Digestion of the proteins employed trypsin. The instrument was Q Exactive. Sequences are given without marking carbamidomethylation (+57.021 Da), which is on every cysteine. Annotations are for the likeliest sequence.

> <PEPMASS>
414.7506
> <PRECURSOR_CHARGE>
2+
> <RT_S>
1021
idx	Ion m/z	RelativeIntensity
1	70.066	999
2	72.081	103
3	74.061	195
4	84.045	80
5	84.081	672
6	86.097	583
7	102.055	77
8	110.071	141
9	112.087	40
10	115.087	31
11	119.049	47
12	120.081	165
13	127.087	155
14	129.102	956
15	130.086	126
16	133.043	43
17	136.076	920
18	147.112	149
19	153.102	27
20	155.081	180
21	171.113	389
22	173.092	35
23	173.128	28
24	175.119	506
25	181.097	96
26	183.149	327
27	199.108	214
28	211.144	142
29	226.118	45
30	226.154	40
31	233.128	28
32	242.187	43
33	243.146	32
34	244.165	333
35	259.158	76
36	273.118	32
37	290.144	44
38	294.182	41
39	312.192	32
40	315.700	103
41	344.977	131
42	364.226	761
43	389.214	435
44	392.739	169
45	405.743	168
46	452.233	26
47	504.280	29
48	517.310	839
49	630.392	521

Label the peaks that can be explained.
175.119 y(1), 290.144 y(2), 389.214 y(3), 517.310 y(4), 259.158 y(4)^2+, 630.392 y(5), 315.700 y(5)^2+, 364.226 y(6)^2+, 199.108 b(2), 312.192 b(3), 273.118 y(2)-17, 181.097 b(2)-18, 294.182 b(3)-18, 74.061 a(1), 171.113 a(2), 405.743 parent-18^2+, 183.149 int(PL-28), 211.144 int(PL), 242.187 int(LK), 70.066 immonium P, 72.081 immonium V, 84.081 immonium K-17, 86.097 immonium L/I, 112.087 immonium R-17

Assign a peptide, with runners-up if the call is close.
TPLKVDR, very strong, 99%

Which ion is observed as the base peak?
m/z 70.066 is identified as immonium P, representing the immonium ion of proline.

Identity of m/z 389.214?
m/z 389.214: y(3), the last 3 residues (VDR), charge 1+.